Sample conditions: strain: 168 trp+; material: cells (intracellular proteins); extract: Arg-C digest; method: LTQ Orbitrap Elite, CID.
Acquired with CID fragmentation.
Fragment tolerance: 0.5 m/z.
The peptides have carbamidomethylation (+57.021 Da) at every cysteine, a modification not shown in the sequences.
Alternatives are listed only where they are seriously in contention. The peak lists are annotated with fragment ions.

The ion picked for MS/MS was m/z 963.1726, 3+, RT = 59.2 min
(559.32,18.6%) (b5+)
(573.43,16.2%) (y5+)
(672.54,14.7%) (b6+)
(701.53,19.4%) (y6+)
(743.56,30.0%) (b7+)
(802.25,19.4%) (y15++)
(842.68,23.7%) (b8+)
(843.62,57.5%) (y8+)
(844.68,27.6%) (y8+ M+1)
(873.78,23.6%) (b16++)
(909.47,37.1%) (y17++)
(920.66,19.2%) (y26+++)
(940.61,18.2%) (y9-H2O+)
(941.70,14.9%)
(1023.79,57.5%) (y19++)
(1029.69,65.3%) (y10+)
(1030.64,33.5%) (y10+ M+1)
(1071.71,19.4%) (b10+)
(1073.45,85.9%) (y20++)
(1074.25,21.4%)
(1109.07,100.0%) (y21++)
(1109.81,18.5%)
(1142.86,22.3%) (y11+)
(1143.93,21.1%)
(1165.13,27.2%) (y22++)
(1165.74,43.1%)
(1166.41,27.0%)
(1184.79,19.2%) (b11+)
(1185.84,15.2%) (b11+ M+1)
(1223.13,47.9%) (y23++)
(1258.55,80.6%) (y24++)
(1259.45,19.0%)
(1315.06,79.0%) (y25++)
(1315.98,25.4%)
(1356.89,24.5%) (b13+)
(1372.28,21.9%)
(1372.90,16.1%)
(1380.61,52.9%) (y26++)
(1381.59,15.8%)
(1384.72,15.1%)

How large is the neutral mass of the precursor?
(m/z − 1.00728) × 3 = 2886.496 Da.

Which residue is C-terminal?
K (lysine).

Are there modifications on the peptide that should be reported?
No, nothing to report.

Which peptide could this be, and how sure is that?
KMLADLAVNDLTAFNQLADAAKAQLNK
Confidence: 99%

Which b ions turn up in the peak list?
b5, b6, b7, b8, b10, b11, b13 and b16.

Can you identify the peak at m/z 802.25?
Identity of m/z 802.25: y15++ - the last 15 residues (AFNQLADAAKAQLNK), charge 2+.

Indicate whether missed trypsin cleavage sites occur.
The enzyme failed to cut after K1 and K22, giving a count of 2.